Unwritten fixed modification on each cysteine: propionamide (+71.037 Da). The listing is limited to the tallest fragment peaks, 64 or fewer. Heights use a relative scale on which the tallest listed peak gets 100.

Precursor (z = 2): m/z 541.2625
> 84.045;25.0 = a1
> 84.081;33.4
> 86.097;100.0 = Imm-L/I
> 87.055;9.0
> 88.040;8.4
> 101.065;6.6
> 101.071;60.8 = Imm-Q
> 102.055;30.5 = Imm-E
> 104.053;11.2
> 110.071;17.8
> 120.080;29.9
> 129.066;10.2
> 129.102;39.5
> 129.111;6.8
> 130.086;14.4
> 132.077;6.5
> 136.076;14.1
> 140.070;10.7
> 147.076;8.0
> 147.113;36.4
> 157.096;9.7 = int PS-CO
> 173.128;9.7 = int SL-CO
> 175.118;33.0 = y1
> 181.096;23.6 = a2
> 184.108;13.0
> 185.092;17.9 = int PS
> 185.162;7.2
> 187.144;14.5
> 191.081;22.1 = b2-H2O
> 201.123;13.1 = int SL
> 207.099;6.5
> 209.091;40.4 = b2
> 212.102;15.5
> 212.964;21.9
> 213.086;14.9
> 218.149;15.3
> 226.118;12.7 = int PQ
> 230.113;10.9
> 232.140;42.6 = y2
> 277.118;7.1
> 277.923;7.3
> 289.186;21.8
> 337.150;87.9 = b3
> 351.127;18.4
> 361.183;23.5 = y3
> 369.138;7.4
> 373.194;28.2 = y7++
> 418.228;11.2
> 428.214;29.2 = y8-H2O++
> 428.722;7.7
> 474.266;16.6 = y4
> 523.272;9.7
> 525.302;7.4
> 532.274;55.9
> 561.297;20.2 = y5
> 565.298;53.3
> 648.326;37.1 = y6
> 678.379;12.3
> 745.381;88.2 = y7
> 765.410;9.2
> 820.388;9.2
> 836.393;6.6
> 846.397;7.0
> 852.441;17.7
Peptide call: [-17.0265]-QPQPSSLEGR, 90%
Modifications: cyclisation to pyroglutamate on the N-terminus | Formula: C45H72N14O17 | Calculated mass: 1080.5200 Da | Error: -8.8 ppm | Share of listed intensity explained: 54% | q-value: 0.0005 | Protein match: Methionine--tRNA ligase, cytoplasmic (MARS1, Q2T9L8) | Organism: Bos taurus
Further peaks fit a co-eluting peptide: QTSSIFEAAK (2+), giving y1 147.113, y2 218.149, b2 230.113, y3 289.186, y4 418.228, y5 565.298, y6 678.379, y7 765.410, y8 852.441

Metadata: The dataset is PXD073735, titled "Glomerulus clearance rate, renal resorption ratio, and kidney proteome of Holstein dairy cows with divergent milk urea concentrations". Taxonomy: Bos taurus. Protein digestion was performed with trypsin. Acquisition instrument: Q Exactive HF.